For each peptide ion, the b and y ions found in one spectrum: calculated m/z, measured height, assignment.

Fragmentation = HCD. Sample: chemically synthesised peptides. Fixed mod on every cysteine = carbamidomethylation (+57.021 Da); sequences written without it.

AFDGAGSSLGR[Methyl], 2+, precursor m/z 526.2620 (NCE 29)
189.135=6 [y1]
219.113=31 [b2]
246.156=5 [y2]
334.140=15 [b3]
359.240=4 [y3]
391.161=7 [b4]
446.272=13 [y4]
462.198=3 [b5]
490.743=4 [y10²⁺]
533.304=20 [y5]
590.326=90 [y6]
661.363=22 [y7]
718.384=63 [y8]
833.411=100 [y9]

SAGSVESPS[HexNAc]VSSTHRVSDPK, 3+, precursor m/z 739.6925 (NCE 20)
159.076=9 [b2]
244.166=69 [y2]
303.130=10 [b4]
402.198=15 [b5]
531.241=10 [b6]
800.402=26 [y13²⁺]
843.918=39 [y14²⁺]
886.427=14 [b16²⁺]
908.440=77 [y15²⁺]
957.974=32 [y16²⁺]
987.456=100 [b18²⁺]
1001.490=3 [y17²⁺]
1030.000=24 [y18²⁺]

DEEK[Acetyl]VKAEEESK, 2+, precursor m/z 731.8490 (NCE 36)
147.113=34 [y1]
234.145=92 [y2]
245.077=50 [b2]
363.187=5 [y3]
374.119=17 [b3]
492.230=31 [y4]
544.225=69 [b4]
545.293=9 [y9²⁺]
609.814=6 [y10²⁺]
621.273=25 [y5]
692.310=62 [y6]
820.405=100 [y7]
842.425=6 [b7]
919.473=80 [y8]
971.468=15 [b8]
1089.579=23 [y9]
1100.511=9 [b9]
1229.553=6 [b10]

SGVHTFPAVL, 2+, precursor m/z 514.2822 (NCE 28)
132.102=42 [y1]
231.170=21 [y2]
363.682=15 [b7²⁺]
381.188=6 [b4]
399.201=12 [b8²⁺]
399.260=3 [y4]
448.735=2 [b9²⁺]
482.236=13 [b5]
629.304=35 [b6]
726.357=3 [b7]
797.394=100 [b8]
896.462=25 [b9]

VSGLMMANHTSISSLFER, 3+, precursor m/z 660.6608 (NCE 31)
175.119=25 [y1]
187.108=51 [b2]
226.119=58 [y3²⁺]
244.129=30 [b3]
304.162=6 [y2]
357.213=11 [b4]
451.230=19 [y3]
488.254=4 [b5]
564.314=10 [y4]
588.804=21 [y10²⁺]
619.294=3 [b6]
645.826=17 [y11²⁺]
651.346=22 [y5]
681.344=25 [y12²⁺]
738.378=85 [y6]
746.864=61 [y13²⁺]
804.374=22 [b8]
812.385=88 [y14²⁺]
851.462=21 [y7]
868.927=15 [y15²⁺]
897.437=83 [y16²⁺]
938.494=71 [y8]
940.953=100 [y17²⁺]
1039.542=79 [y9]
1129.513=1 [b11]
1176.601=33 [y10]
1290.644=22 [y11]
1361.681=18 [y12]
1492.721=8 [y13]

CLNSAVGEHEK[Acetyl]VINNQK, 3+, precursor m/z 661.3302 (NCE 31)
147.113=6 [y1]
274.122=36 [b2]
388.165=12 [b3]
389.214=12 [y3]
503.257=13 [y4]
576.312=16 [y9²⁺]
616.341=17 [y5]
669.344=25 [y11²⁺]
715.410=6 [y6]
718.878=32 [y12²⁺]
754.397=23 [y13²⁺]
797.913=57 [y14²⁺]
854.934=100 [y15²⁺]
885.515=6 [y7]
911.476=14 [y16²⁺]
1014.558=15 [y8]
1151.617=11 [y9]
1337.681=6 [y11]

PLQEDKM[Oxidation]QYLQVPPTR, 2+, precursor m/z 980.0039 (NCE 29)
175.119=4 [y1]
211.144=5 [b2]
339.203=11 [b3]
373.219=4 [y3]
468.245=6 [b4]
470.272=100 [y4]
569.341=9 [y5]
583.272=12 [b5]
697.399=8 [y6]
711.367=8 [b6]
810.483=9 [y7]
858.403=3 [b7]
874.935=3 [y14²⁺]
931.477=4 [y15²⁺]
973.547=9 [y8]
1101.605=9 [y9]
1149.525=2 [b9]
1248.641=5 [y10]
1262.609=4 [b10]
1376.735=5 [y11]
1390.667=4 [b11]
1489.736=18 [b12]

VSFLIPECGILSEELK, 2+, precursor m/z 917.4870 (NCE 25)
334.176=10 [b3]
447.260=29 [b4]
560.344=16 [b5]
605.314=2 [y5]
637.818=13 [y11²⁺]
694.361=4 [y12²⁺]
718.398=2 [y6]
888.504=1 [y8]
1048.534=2 [y9]
1177.577=1 [y10]
1274.630=100 [y11]
1387.714=7 [y12]
1500.798=1 [y13]

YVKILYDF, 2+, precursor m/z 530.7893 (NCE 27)
166.086=100 [y1]
263.139=3 [b2]
281.113=76 [y2]
391.234=20 [b3]
444.177=14 [y3]
449.258=2 [y7²⁺]
504.318=37 [b4]
557.261=5 [y4]
617.402=63 [b5]
670.345=2 [y5]
780.465=36 [b6]
895.492=55 [b7]
897.508=11 [y7]